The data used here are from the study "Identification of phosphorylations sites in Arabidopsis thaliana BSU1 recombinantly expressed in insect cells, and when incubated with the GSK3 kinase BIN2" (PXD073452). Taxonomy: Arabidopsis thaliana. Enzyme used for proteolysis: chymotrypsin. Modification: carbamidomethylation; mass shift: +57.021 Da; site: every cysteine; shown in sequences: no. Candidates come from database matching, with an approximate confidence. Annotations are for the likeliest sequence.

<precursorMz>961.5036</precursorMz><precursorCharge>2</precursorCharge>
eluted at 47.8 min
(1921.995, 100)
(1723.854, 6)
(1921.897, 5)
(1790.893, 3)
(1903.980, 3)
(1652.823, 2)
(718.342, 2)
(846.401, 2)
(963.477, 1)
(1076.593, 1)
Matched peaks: 1076.593: y10, 1652.823: y15, 1723.854: y16, 718.342: b7, 846.401: b8, 1790.893: b17, 1921.995: prec
Proposed sequence: VVAGEFDQGSSSEKIQKL
Certainty: 90%
PTMs: none; Formula: C83H136N22O30; Theoretical neutral mass: 1920.9793 Da; Intensity explained: 93%; Bonds covered: 5 of 17; Protein match: Chymotrypsinogen A (P00766); Location: 66-83; Protein's organism: Bos taurus; Peptide ends: one end was not made by the enzyme; Stretches of unproven order: G4-D7, G9-K17